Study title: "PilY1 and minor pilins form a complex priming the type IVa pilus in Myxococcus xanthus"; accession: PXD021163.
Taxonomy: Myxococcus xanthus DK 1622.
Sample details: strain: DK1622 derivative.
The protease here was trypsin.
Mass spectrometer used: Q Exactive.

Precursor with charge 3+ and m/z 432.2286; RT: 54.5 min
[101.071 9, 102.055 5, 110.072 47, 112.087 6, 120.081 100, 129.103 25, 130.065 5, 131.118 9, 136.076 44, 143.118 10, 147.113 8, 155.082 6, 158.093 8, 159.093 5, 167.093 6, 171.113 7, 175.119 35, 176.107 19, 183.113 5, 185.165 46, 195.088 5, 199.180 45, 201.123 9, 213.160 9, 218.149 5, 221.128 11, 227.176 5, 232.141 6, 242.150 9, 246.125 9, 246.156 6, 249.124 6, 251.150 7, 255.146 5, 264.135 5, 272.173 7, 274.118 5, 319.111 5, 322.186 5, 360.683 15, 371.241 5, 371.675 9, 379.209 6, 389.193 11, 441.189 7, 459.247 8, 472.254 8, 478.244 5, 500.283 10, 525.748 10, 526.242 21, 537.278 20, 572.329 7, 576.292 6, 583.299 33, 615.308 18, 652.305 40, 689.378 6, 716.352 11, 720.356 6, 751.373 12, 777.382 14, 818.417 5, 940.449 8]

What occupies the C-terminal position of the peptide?
R = arginine.

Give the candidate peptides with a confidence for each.
* LLQYGHGFFGR (0.99)

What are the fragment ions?
* 175.119 = y1
* 232.141 = y2
* 379.209 = y3
* 583.299 = y5
* 720.356 = y6
* 360.683 = y6++
* 777.382 = y7
* 389.193 = y7++
* 940.449 = y8
* 227.176 = b2
* 158.093 = y1-NH3
* 526.242 = y9-NH3++
* 500.283 = b4-H2O
* 199.180 = a2
* 167.093 = internal GH-CO
* 195.088 = internal GH
* 242.150 = internal LQ
* 101.071 = imm Q
* 110.072 = imm H
* 112.087 = imm R-NH3
* 120.081 = imm F
* 136.076 = imm Y

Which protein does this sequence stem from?
Lipoprotein (MXAN_6381, Q1CYL8), residues 371 to 381.

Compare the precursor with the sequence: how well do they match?
Taking 432.2279 as the calculated m/z, the error equals +1.6 ppm.